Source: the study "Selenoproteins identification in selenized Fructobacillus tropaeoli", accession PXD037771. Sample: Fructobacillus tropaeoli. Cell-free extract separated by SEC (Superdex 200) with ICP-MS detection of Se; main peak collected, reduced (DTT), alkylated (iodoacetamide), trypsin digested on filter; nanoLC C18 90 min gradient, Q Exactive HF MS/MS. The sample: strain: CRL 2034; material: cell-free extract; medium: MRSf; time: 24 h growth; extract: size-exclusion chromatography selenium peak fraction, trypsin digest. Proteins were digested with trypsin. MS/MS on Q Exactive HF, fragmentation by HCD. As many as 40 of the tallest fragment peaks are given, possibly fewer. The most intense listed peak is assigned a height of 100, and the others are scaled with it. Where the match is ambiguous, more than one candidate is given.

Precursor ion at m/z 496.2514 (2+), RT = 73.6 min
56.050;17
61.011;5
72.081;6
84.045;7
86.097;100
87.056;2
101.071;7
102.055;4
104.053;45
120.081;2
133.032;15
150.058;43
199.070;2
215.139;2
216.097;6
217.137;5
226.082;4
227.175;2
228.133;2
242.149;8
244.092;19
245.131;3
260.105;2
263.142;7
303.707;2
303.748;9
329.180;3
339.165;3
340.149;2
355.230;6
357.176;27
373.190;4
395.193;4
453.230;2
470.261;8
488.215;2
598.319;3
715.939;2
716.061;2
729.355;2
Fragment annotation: immonium E-H2O at 84.05; immonium L/I at 86.10; a1 at 87.06; immonium Q at 101.07; immonium E at 102.06; immonium M at 104.05; y1 at 150.06; a2 at 216.10; b2-H2O at 226.08; internal IL at 227.18; internal LQ at 242.15; b2 at 244.09; y2-H2O at 245.13; internal QM at 260.11; y2 at 263.14; a3 at 329.18; b3-H2O at 339.17; b3-NH3 at 340.15; b3 at 357.18; internal LQM at 373.19; b4-NH3 at 453.23; b4 at 470.26; b5 at 598.32; b6 at 729.36
Putative IDs: {"NEILQMLM": "near certain, 99%"}
Theoretical neutral mass: 990.4878 Da | Matched intensity: 79%